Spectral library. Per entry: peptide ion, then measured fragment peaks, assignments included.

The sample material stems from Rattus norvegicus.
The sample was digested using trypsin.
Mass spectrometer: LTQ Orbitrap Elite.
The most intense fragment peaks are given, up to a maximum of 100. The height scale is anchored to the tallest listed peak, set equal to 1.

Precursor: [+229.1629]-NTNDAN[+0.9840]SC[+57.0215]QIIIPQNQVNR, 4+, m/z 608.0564
101.071/0.166 immonium Q
102.055/0.058
110.071/0.454
115.086/0.085
120.081/0.069
133.043/0.164 immonium C(cam)
136.062/0.074
136.076/0.053
155.081/0.046
158.092/0.047 y1-NH3
166.061/0.041
175.071/0.050
175.119/0.222 y1
175.156/0.045
176.160/0.048
178.064/0.109
198.123/0.050
199.180/0.057
207.124/0.097
214.155/0.070
226.119/0.201
227.175/0.051
230.059/0.044
230.170/0.421 intact tag
235.119/0.095
242.150/0.044
243.109/0.051
248.181/0.077
254.078/0.045
258.055/0.060
289.097/0.176
289.161/0.079 y2
294.190/0.070
329.155/0.060
335.217/0.049
337.669/0.091
340.162/0.055 int. PQN
342.716/0.110
343.255/0.043
344.213/0.148 b1
356.737/0.052
376.128/0.064 int. SC[+57.0215]Q
376.276/0.256
388.231/0.081 y3
392.729/0.349
400.147/0.044
401.737/0.042
402.181/0.074 int. C[+57.0215]QI
419.713/0.055 y7-NH3++
428.225/0.202 y7++
429.090/0.047
441.718/0.081
459.277/0.094
465.215/0.043
468.219/0.063 int. PQNQ
473.726/0.047
474.217/0.072
488.284/0.052
490.319/0.103
491.154/0.079 int. N[+0.9840]SC[+57.0215]Q
509.326/0.056
516.290/0.073 y4
524.295/0.057
544.256/0.043
553.608/0.076
557.853/0.041
558.348/0.089
558.820/0.055
559.303/0.142 b3
567.320/0.066
574.353/0.069
574.942/0.044
574.985/0.049
577.351/0.124
580.772/0.109
582.039/0.042
587.371/0.177
602.374/0.043
629.359/0.067
630.333/0.284 y5
657.304/0.073 b4-NH3
674.331/0.609 b4
684.424/0.154
728.350/0.043
741.362/0.103 y6-NH3
741.447/0.177
745.369/0.196 b5
747.462/0.043
758.390/0.132 y6
784.455/0.125
838.420/0.095 y7-NH3
855.443/1.000 y7
860.395/0.160 b6
929.429/0.070
947.426/0.111 b7
968.528/0.142 y8
1081.613/0.107 y9
1107.478/0.057
1235.520/0.082 b9
1236.539/0.045
Confidence: 99%